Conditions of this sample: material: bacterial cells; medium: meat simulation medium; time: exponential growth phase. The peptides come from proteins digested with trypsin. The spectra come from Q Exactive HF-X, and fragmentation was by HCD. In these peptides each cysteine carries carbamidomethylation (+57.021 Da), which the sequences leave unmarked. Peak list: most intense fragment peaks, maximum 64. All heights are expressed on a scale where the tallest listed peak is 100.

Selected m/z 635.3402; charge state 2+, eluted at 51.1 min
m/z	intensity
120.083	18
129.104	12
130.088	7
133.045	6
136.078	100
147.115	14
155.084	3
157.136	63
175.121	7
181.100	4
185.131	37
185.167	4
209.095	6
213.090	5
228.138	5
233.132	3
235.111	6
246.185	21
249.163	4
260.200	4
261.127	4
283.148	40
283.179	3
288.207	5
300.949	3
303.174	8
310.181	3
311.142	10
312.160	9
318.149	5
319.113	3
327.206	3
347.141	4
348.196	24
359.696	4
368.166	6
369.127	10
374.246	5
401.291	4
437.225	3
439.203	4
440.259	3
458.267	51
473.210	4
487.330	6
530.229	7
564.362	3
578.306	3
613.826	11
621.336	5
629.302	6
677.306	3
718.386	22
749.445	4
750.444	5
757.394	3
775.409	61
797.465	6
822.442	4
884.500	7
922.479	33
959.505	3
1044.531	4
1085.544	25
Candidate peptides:
#1 AIYFGPYPDVK - 99%
Modified residues: none | Molecular formula: C63H88N12O16 | Calculated mass: 1268.6441 Da | Precursor mass error: +17.1 ppm | Share of listed intensity explained: 77% | Organism: Carnobacterium divergens | Order not fixed by the main ion series: A1-I2, P8-D9
Peak labels:
y1: 147.115
y2: 246.185
y4: 458.267
y5: 621.336
y6: 718.386
y6^2+: 359.696
y7: 775.409
y8: 922.479
y9: 1085.544
b2: 185.131
b3: 348.196
y1-18: 129.104
y1-17: 130.088
y4-18: 440.259
y7-18: 757.394
a2: 157.136
internal GP: 155.084
internal PD: 213.090
internal PY-28: 233.132
internal PY: 261.127
internal YF-28: 283.148
internal YF: 311.142
internal PDV: 312.160
internal GPY: 318.149
internal YFG: 368.166
internal PYPD: 473.210
Imm-F: 120.083
Imm-Y: 136.078